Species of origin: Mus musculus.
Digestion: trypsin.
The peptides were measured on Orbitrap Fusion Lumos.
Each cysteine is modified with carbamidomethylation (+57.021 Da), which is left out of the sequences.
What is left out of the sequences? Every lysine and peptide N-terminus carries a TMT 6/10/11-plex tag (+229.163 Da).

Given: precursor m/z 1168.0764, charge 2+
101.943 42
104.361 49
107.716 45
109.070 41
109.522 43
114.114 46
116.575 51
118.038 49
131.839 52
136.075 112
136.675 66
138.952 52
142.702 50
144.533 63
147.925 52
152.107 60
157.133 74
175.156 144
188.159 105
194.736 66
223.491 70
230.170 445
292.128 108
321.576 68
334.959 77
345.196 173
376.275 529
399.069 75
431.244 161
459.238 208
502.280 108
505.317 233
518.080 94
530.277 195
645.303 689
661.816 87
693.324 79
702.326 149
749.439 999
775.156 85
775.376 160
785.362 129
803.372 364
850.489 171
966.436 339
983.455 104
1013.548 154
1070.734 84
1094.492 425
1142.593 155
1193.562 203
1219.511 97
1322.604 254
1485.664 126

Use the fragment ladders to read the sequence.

The uncharged mass of the precursor at m/z 1168.0764 (2+) is 2334.138 Da.

From the C-terminus, the y series, with water plus one proton (19.018) as its origin:
y1 376.275: +357.257 = K(+229.16)
y2 505.317: +129.042 = E
y4 749.439: +244.122 = tentatively F + P, or L/I + M, order unknown
y5 850.489: +101.050 = T
y6 1013.548: +163.059 = Y
y7 1142.593: +129.045 = E
Intact peptide (MH+) less the final y ion: 1192.55 = a gap (residues unknown)

The b ions, taken from the N-terminus, build up from a proton (1.007):
b1 345.196: +344.189 = D with the terminal +229.16
b2 459.238: +114.042 = N
b3 530.277: +71.039 = A
b4 645.303: +115.026 = D
b5 702.326: +57.023 = G
b6 803.372: +101.046 = T
b7 966.436: +163.064 = Y
b8 1094.492: +128.056 = Q
b9 1193.562: +99.070 = V
b10 1322.604: +129.042 = E
b11 1485.664: +163.060 = Y

From these steps alone: DNADGTYQVEYT[244.122 Da]EK.

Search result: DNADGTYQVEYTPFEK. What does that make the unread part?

Gap 244.122 -> PF (244.121)
Whole peptide: calculated 2334.142 Da, measured 2334.138.

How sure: 99%
Matched peaks: immonium Y at 136.075, cleaved tag at 230.170, int(YQ) at 292.128, b1 at 345.196, y1 at 376.275, a2 at 431.244, b2 at 459.238, a3 at 502.280, y2 at 505.317, b3 at 530.277, b4 at 645.303, b5 at 702.326, y4 at 749.439, a6 at 775.376, b6-H2O at 785.362, b6 at 803.372, y5 at 850.489, b7 at 966.436, y6 at 1013.548, b8 at 1094.492, y7 at 1142.593, b9 at 1193.562, b10 at 1322.604, b11 at 1485.664